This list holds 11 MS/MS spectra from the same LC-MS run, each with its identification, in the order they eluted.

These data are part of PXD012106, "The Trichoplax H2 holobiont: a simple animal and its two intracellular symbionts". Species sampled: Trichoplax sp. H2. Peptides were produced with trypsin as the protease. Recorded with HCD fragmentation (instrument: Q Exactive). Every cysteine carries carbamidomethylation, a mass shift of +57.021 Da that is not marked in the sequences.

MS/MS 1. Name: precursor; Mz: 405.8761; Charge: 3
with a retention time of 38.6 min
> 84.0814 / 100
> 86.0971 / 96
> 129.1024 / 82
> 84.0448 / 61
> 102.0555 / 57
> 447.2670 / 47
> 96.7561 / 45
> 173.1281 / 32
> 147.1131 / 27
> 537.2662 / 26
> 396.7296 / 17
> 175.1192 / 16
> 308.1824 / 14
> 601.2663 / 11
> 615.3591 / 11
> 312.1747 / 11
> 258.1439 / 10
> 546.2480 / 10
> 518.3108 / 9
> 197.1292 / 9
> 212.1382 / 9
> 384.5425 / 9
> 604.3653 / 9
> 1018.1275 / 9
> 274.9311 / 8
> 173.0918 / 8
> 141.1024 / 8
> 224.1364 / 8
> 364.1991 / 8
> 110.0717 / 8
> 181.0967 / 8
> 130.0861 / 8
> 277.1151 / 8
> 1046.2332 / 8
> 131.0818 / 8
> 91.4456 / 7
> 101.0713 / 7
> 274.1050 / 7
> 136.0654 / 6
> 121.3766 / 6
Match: M[Oxidation]PINEPASGKR, fairly confident, 90%
Monoisotopic mass: 1214.6078 Da
Cleavages seen: 4 of 10
Precursor neutral mass: 1214.606 Da
Order not shown by the fragments: M1-E5, S8-K10
Peak assignments:
84.0448 immonium E-H2O
84.0814 immonium K-NH3
86.0971 immonium L/I
102.0555 immonium E
175.1192 y1
181.0967 b2-CH4SO
224.1364 y4²⁺
308.1824 y6²⁺
384.5425 precursor-CH4SO³⁺
447.2670 y4
518.3108 y5
537.2662 b5-CH4SO
601.2663 b5
615.3591 y6

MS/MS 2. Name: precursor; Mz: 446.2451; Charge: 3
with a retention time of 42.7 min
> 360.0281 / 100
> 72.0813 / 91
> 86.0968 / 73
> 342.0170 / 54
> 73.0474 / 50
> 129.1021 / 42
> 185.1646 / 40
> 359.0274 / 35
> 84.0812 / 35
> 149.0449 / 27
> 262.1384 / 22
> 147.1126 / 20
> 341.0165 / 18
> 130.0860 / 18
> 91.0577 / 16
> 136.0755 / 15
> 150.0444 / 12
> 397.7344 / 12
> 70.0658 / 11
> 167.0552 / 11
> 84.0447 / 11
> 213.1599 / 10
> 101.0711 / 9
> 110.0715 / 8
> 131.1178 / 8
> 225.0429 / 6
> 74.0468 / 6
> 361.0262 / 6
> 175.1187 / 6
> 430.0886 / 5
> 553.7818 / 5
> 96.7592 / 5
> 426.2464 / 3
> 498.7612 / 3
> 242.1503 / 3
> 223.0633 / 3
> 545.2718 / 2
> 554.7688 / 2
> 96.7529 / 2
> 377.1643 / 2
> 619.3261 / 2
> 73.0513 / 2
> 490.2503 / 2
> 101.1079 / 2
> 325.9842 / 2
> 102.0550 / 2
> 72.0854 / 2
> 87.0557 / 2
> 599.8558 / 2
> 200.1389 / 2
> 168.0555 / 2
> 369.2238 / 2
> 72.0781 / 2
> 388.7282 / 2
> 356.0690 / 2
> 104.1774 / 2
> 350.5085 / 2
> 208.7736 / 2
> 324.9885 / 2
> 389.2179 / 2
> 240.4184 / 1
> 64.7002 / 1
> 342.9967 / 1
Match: VLQSGPHKLDDK, confident, 99%
Monoisotopic mass: 1335.7147 Da
Cleavages seen: 7 of 11
Precursor neutral mass: 1335.713 Da
Order not shown by the fragments: S4-K8
Peak assignments:
70.0658 immonium P
72.0813 immonium V
84.0447 immonium Q-NH3
84.0812 immonium K-NH3
86.0968 immonium L/I
101.0711 immonium Q
101.1079 immonium K
110.0715 immonium H
129.1021 y1-H2O
130.0860 y1-NH3
147.1126 y1
185.1646 a2
213.1599 b2
262.1384 y2
377.1643 y3
490.2503 y4
498.7612 y9²⁺
553.7818 y10-H2O²⁺
619.3261 y11²⁺

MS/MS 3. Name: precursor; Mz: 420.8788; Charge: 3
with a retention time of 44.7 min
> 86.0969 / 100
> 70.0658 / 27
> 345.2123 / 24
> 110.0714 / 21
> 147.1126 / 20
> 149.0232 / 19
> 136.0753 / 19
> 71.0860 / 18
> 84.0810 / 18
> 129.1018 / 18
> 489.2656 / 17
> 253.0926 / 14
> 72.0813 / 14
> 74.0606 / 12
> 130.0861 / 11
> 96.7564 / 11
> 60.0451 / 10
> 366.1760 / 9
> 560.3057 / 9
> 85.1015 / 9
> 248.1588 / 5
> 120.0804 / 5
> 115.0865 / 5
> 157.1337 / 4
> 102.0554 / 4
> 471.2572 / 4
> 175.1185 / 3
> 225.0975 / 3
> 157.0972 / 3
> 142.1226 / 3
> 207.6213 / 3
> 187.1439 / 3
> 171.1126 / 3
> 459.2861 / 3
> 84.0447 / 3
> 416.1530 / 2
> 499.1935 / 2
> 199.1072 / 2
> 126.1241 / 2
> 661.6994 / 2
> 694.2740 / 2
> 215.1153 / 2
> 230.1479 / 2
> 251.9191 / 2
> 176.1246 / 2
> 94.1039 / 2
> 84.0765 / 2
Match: IDHYTAAGSPTK, confident, 99%
Monoisotopic mass: 1259.6146 Da
Cleavages seen: 6 of 11
Precursor neutral mass: 1259.615 Da
Order not shown by the fragments: I1-H3, Y4-A6, G8-S9
Peak assignments:
60.0451 immonium S
70.0658 immonium P
74.0606 y1²⁺
84.0810 immonium K-NH3
86.0969 immonium L/I
110.0714 immonium H
129.1018 y1-H2O
130.0861 y1-NH3
136.0753 immonium Y
147.1126 y1
171.1126 int(PT-CO)
199.1072 int(PT)
207.6213 y4-H2O²⁺
225.0975 int(DH-CO)
230.1479 y2-H2O
248.1588 y2
253.0926 int(DH)
345.2123 y3
366.1760 b3
416.1530 int(DHY)
471.2572 y5-H2O
489.2656 y5
560.3057 y6

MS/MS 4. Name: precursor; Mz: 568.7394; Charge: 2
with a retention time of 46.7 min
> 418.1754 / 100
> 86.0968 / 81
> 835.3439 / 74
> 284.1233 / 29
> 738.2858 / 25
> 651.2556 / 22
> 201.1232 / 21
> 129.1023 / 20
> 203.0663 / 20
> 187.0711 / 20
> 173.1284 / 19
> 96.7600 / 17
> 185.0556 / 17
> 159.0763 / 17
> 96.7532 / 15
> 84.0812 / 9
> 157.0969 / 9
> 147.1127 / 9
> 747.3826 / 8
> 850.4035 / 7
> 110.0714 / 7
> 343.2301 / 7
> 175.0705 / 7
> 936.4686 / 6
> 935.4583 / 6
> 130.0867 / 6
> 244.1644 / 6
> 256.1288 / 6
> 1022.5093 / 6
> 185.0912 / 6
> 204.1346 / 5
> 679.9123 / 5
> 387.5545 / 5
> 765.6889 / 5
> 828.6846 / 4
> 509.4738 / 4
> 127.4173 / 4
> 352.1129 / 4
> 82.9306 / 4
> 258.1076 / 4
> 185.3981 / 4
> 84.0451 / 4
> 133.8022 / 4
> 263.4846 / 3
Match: DSVPSSCCPK, confident, 99%
Monoisotopic mass: 1135.4638 Da
Cleavages seen: 6 of 9
Precursor neutral mass: 1135.464 Da
Order not shown by the fragments: D1-S2, S6-C8
Peak assignments:
84.0812 immonium K-NH3
129.1023 y1-H2O
130.0867 y1-NH3
147.1127 y1
157.0969 int(PS-CO)
175.0705 a2
185.0556 b2-H2O
185.0912 int(PS)
203.0663 b2
244.1644 y2
284.1233 b3-H2O
418.1754 y7²⁺
651.2556 y5
738.2858 y6
835.3439 y7

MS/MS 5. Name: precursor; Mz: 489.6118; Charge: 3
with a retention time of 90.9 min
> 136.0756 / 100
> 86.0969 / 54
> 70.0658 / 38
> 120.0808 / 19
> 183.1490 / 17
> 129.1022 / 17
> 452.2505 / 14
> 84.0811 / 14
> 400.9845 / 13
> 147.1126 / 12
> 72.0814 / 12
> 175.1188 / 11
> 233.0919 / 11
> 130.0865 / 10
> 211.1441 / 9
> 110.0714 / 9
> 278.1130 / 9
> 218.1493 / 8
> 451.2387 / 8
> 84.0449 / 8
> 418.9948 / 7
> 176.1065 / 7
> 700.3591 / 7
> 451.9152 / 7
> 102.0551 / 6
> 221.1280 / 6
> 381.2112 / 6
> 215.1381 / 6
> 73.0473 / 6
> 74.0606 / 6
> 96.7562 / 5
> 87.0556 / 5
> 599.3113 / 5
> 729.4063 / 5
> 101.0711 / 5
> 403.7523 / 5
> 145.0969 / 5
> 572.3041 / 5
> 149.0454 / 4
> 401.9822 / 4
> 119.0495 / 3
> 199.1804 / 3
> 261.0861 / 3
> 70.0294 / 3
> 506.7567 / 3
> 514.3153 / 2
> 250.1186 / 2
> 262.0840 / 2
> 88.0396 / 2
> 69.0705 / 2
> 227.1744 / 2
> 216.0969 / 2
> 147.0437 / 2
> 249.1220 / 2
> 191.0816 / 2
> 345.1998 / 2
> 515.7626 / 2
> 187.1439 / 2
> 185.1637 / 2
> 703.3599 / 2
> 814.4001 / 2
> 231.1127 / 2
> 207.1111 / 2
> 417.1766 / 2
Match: IPLIEPDEEKRK, confident, 99%
Monoisotopic mass: 1465.8140 Da
Cleavages seen: 7 of 11
Precursor neutral mass: 1465.814 Da
Order not shown by the fragments: P6-D7, E8-R11
Peak assignments:
70.0658 immonium P
74.0606 y1²⁺
84.0449 immonium E-H2O
84.0811 immonium K-NH3
86.0969 immonium L/I
88.0396 immonium D
102.0551 immonium E
129.1022 y1-H2O
130.0865 y1-NH3
147.1126 y1
183.1490 a2
211.1441 b2
345.1998 y5²⁺
451.2387 y7²⁺
451.9152 y11³⁺
506.7567 y8-H2O²⁺
515.7626 y8²⁺
572.3041 y9²⁺

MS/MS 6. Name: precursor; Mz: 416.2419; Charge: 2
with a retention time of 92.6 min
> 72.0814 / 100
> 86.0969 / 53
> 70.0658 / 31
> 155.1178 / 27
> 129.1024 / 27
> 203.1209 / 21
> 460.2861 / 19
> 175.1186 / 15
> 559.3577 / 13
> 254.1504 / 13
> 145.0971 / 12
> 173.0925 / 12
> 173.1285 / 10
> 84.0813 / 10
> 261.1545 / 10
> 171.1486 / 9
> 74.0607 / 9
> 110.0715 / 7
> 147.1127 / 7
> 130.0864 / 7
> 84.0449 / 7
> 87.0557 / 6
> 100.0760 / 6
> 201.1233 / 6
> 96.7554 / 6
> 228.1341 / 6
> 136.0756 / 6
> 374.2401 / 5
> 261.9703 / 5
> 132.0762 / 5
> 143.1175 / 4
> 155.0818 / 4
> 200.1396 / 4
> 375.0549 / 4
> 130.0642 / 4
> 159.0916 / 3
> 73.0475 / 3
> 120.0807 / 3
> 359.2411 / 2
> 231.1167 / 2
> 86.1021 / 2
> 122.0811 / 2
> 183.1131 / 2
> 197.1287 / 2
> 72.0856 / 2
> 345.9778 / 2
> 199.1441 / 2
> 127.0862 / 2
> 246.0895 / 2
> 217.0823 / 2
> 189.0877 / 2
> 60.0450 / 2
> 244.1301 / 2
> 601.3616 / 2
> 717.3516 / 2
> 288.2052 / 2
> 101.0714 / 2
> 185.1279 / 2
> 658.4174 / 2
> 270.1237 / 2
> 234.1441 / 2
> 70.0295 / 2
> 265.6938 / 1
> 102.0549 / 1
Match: VMNIINK, fairly confident, 90%
Monoisotopic mass: 830.4684 Da
Cleavages seen: 4 of 6
Precursor neutral mass: 830.469 Da
Order not shown by the fragments: V1-M2, N3-I4
Peak assignments:
72.0814 immonium V
84.0813 immonium K-NH3
86.0969 immonium L/I
87.0557 immonium N
129.1024 y1-H2O
130.0864 y1-NH3
147.1127 y1
203.1209 a2
231.1167 b2
244.1301 y2-NH3
261.1545 y2
374.2401 y3
601.3616 y5

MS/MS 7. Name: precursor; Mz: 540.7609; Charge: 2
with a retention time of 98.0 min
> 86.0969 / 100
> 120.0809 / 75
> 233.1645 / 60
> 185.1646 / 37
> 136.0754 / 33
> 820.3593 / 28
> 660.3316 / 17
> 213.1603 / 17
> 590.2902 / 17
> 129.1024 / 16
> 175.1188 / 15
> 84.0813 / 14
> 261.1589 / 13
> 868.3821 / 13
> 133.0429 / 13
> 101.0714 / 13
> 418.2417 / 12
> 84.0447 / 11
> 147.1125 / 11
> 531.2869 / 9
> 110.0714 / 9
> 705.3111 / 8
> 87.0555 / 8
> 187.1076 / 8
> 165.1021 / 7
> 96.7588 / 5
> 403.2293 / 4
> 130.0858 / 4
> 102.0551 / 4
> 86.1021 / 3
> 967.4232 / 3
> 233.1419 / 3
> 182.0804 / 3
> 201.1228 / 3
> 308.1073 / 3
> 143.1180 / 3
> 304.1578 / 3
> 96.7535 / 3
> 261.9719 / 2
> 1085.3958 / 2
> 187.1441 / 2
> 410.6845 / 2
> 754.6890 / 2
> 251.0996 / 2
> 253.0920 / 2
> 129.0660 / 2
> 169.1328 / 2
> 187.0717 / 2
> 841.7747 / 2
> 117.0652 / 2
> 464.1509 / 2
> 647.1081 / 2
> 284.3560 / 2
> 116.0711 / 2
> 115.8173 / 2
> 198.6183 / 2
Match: LFCEQVER, confident, 99%
Monoisotopic mass: 1079.5070 Da
Cleavages seen: 7 of 7
Precursor neutral mass: 1079.507 Da
Order not shown by the fragments: none
Peak assignments:
84.0447 immonium E-H2O
86.0969 immonium L/I
101.0714 immonium Q
102.0551 immonium E
120.0809 immonium F
133.0429 immonium C(cam)
175.1188 y1
233.1645 a2
261.1589 b2
304.1578 y2
308.1073 int(FC)
403.2293 y3
410.6845 y6²⁺
531.2869 y4
660.3316 y5
820.3593 y6
967.4232 y7

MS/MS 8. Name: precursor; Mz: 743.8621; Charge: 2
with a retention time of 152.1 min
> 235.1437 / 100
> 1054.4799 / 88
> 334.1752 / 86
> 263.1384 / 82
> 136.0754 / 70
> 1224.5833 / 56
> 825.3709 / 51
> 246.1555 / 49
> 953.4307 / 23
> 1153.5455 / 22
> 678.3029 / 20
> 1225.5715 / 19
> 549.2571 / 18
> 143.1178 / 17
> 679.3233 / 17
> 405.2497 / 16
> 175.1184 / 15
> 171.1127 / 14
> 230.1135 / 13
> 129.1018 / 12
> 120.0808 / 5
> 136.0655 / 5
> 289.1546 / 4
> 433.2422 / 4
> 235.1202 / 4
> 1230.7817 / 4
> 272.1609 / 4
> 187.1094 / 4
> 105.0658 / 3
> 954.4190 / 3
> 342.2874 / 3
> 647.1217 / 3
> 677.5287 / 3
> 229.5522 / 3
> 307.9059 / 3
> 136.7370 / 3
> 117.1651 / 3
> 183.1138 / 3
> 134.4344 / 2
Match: YVAVTQFESTDAR, confident, 99%
Monoisotopic mass: 1485.7100 Da
Cleavages seen: 9 of 12
Precursor neutral mass: 1485.710 Da
Order not shown by the fragments: Y1-V2, S9-D11
Peak assignments:
120.0808 immonium F
136.0754 immonium Y
143.1178 int(VA-CO)
171.1127 int(VA)
175.1184 y1
230.1135 int(TQ)
235.1437 a2
246.1555 y2
263.1384 b2
272.1609 int(AVT)
334.1752 b3
405.2497 a4
433.2422 b4
549.2571 y5
678.3029 y6
825.3709 y7
953.4307 y8
1054.4799 y9
1153.5455 y10
1224.5833 y11

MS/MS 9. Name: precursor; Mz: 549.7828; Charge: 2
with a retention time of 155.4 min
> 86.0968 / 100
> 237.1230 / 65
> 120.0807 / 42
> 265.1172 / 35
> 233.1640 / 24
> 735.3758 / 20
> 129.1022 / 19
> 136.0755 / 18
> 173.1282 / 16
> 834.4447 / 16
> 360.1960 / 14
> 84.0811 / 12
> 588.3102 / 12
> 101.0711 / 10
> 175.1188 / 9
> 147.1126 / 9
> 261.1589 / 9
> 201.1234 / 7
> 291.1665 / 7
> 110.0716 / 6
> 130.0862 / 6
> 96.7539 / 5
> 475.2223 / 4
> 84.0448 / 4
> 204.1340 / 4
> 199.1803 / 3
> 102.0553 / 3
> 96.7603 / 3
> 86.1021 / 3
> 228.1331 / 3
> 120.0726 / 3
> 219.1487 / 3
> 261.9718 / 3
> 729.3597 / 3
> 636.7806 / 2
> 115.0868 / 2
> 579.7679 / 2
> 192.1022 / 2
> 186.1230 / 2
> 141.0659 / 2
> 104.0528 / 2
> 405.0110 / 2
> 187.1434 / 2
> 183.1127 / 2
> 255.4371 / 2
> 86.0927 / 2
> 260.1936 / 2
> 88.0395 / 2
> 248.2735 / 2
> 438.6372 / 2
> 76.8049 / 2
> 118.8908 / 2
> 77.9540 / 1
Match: TYVFLDGQR, confident, 99%
Monoisotopic mass: 1097.5506 Da
Cleavages seen: 6 of 8
Precursor neutral mass: 1097.551 Da
Order not shown by the fragments: T1-Y2, G7-Q8
Peak assignments:
84.0448 immonium Q-NH3
86.0968 immonium L/I
88.0395 immonium D
101.0711 immonium Q
120.0807 immonium F
136.0755 immonium Y
175.1188 y1
233.1640 int(FL-CO)
237.1230 a2
261.1589 int(FL)
265.1172 b2
360.1960 y3
475.2223 y4
588.3102 y5
735.3758 y6
834.4447 y7

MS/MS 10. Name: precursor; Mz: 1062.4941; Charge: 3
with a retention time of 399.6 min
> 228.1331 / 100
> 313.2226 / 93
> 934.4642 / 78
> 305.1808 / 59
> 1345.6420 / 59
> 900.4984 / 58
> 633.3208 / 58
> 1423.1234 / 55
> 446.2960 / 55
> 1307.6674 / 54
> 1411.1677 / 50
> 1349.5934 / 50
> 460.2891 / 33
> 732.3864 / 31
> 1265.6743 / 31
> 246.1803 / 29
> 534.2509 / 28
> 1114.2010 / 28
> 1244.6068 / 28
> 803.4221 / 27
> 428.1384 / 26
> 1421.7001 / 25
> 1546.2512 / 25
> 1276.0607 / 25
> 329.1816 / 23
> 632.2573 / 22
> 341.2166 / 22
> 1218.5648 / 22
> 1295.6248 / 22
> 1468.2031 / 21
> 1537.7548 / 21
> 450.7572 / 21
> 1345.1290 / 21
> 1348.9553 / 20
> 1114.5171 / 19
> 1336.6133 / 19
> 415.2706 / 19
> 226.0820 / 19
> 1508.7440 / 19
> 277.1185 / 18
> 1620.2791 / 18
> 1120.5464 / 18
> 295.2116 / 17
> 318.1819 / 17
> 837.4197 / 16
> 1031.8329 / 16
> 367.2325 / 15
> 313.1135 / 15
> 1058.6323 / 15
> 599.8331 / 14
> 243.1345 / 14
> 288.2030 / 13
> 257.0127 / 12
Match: GLGIFFDSFDNDGQHNNPYIMAVVNDGTK, confident, 99%
Monoisotopic mass: 3184.4560 Da
Cleavages seen: 13 of 28
Precursor neutral mass: 3184.460 Da
Order not shown by the fragments: G1-G3, D7-S8, F9-N16, P18-I20, N25-D26, G27-K29
Peak assignments:
228.1331 b3
305.1808 y3
313.2226 a4
318.1819 int(GIF)
341.2166 b4
534.2509 y5
633.3208 y6
732.3864 y7
803.4221 y8
837.4197 b8
934.4642 y9
1276.0607 y23²⁺
1307.6674 y12
1349.5934 y24²⁺
1421.7001 y13
1423.1234 y25²⁺

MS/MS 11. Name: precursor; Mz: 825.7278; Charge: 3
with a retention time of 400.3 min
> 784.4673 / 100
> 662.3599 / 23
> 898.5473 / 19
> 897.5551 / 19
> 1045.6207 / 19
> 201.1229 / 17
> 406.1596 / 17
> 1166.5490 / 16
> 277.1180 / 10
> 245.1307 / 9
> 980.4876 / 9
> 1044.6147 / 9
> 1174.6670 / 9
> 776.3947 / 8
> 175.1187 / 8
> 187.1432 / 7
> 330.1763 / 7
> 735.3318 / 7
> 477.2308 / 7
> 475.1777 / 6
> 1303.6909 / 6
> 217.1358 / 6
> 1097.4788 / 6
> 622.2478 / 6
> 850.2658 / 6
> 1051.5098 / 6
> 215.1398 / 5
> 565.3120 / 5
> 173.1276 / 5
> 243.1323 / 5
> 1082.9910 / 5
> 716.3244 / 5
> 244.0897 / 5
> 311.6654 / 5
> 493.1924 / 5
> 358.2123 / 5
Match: MLLECSYEAIVDAGFNPYNLR, fairly confident, 90%
Monoisotopic mass: 2474.1610 Da
Cleavages seen: 9 of 20
Precursor neutral mass: 2474.162 Da
Order not shown by the fragments: M1-L2, E4-A9, I10-V11, D12-A13, G14-F15, Y18-L20
Peak assignments:
175.1187 y1
217.1358 a2
244.0897 int(DAG)
245.1307 b2
358.2123 b3
477.2308 int(YEAI)
565.3120 y4
662.3599 y5
716.3244 b6-H2O
776.3947 y6
980.4876 y8
1097.4788 b9
1166.5490 y10